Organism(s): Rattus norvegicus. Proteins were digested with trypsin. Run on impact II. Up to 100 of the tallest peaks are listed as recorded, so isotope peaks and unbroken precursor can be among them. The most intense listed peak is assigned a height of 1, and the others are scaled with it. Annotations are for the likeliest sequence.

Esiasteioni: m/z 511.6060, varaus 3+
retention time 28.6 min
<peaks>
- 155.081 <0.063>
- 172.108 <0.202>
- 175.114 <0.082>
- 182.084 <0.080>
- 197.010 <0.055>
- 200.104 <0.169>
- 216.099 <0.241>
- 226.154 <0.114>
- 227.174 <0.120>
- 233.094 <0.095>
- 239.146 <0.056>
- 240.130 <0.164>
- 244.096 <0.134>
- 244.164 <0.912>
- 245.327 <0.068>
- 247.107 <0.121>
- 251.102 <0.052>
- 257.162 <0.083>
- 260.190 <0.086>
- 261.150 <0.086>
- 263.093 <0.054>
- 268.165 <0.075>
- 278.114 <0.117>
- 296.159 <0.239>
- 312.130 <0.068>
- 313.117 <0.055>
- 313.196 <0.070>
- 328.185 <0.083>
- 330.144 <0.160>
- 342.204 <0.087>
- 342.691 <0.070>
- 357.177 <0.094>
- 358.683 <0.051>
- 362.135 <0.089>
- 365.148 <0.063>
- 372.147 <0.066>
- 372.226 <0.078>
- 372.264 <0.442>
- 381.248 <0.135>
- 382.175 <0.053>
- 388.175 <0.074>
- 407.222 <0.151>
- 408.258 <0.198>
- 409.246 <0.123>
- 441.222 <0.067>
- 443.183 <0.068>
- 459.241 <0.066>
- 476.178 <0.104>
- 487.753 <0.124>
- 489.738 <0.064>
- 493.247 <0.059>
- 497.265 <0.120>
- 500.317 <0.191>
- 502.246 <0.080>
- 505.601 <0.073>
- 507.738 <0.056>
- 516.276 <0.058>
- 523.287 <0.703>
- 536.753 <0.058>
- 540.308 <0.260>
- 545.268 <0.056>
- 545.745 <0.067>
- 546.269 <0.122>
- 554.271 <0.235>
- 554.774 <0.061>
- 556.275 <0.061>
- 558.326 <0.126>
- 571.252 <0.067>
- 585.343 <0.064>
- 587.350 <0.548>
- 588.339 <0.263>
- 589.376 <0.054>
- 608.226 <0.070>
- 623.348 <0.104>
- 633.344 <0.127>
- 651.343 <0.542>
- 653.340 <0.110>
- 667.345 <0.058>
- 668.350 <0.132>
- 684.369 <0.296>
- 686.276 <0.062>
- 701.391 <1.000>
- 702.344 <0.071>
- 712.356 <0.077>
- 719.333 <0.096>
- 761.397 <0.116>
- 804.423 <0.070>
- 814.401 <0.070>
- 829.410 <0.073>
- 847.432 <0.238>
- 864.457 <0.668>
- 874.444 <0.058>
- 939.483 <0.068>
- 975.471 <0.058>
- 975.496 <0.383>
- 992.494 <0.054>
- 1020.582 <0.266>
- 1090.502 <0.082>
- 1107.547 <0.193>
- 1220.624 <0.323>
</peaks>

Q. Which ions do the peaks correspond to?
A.
y2 +PK 244.164
y3 +K 372.264
y4 +Q 500.317
y5 +S 587.350
y6 +N 701.391
y7 +Y 864.457
y8 +Q 992.494
y9 +D 1107.547
y9^2+ 554.271
y10 +L 1220.624
y11^2+ +L 667.345
b2 +QA 200.104
y2-H2O 226.154
y6-NH3 684.369
y6-NH3^2+ 342.691
y7-NH3 847.432
y8-NH3 975.496
y8-H2O^2+ 487.753
y9-NH3 1090.502
y9-H2O^2+ 545.268
b3-NH3 296.159
b4-H2O 408.258
b4-NH3 409.246
b5-H2O 523.287
b6-H2O 651.343
b7-H2O 814.401
a2 172.108
prec-H2O^3+ 505.601
internal-SQ 216.099
internal-LL 227.174
internal-QK 257.162
internal-YN 278.114
internal-LLD 342.204
internal-LDQ 357.177
internal-YNS 365.148
y9^2+ isotope 554.774

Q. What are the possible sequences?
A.
1) QALLDQYNSQKPK, 99%

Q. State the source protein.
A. Catalase (Cat, P04762), residues 494 to 506.